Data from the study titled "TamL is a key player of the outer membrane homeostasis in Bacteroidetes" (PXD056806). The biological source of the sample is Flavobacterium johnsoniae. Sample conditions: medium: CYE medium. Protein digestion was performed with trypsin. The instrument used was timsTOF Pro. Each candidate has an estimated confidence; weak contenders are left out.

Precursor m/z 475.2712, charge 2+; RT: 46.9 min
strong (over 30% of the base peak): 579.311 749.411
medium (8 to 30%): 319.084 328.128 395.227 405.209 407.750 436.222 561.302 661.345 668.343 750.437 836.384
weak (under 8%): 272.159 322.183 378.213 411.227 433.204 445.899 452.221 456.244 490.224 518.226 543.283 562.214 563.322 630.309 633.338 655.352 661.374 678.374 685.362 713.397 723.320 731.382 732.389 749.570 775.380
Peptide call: SIAVPSTFK, 99%
Modifications: none
Chemical formula: C44H72N10O13
Calculated monoisotopic mass: 948.5280 Da
Backbone bonds with an ion: 4 of 8
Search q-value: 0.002
Neutral mass: 948.528 Da
Order not shown by the fragments: S1-I2, P5-S6, T7-K9
Peak annotations:
| m/z | ion |
|---|---|
| 272.159 | b3 |
| 395.227 | y3 |
| 433.204 | int PSTF |
| 561.302 | y5-H2O |
| 579.311 | y5 |
| 661.345 | y6-NH3 |
| 678.374 | y6 |
| 732.389 | y7-NH3 |
| 749.411 | y7 |